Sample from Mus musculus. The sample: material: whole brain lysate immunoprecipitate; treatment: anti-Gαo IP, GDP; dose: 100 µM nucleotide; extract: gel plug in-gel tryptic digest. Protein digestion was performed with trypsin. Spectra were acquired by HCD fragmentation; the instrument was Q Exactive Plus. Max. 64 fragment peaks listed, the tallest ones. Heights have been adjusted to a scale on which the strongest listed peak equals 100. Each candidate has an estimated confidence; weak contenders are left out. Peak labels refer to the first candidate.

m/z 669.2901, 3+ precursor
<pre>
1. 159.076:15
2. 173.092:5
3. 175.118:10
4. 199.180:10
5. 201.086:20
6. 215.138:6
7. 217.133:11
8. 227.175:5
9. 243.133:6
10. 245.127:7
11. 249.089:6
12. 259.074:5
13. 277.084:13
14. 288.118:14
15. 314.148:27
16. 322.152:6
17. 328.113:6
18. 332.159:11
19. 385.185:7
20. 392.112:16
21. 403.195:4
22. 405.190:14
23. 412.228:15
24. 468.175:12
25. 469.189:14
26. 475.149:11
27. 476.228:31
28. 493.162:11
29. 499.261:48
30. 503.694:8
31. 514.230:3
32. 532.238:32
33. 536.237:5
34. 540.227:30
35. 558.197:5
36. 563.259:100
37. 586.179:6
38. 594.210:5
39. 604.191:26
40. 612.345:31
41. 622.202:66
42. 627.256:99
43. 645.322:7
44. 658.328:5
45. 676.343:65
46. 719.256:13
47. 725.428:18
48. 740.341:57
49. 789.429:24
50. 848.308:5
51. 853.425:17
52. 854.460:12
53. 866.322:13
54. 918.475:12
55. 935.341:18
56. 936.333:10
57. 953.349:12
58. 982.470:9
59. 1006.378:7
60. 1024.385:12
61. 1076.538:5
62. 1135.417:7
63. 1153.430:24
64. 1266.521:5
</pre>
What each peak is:
175.118 y(1)
469.189 y(3)
540.227 y(4)
627.256 y(5)
740.341 y(6)
853.425 y(7)
982.470 y(8)
277.084 b(2)
392.112 b(3)
493.162 b(4)
622.202 b(5)
719.256 b(6)
866.322 b(7)
953.349 b(8)
1024.385 b(9)
1153.430 b(10)
1266.521 b(11)
259.074 b(2)-H2O
328.113 b(3)-CH4SO
475.149 b(4)-H2O
604.191 b(5)-H2O
848.308 b(7)-H2O
935.341 b(8)-H2O
1006.378 b(9)-H2O
1135.417 b(10)-H2O
249.089 a(2)
594.210 a(5)
159.076 SA internal
173.092 AE-CO internal
199.180 LL-CO internal
201.086 AE internal
215.138 EL-CO internal
217.133 PF-CO internal
227.175 LL internal
243.133 EL internal
245.127 PF internal
288.118 SAE internal
314.148 PFS-H2O internal
332.159 PFS internal
403.195 PFSA internal
532.238 PFSAE internal
645.322 PFSAEL internal
Candidate: M(ox)EDTEPFSAELLSAMM(diox)R (tentative, 50%); M(ox)EDTEPFSAELLSAM(diox)MR (tentative, 40%)
The peaks do not settle the modification site.
Protein: Guanine nucleotide-binding protein G(o) subunit alpha (Gnao1, P18872)
Residues: 114-130
Species: Mus musculus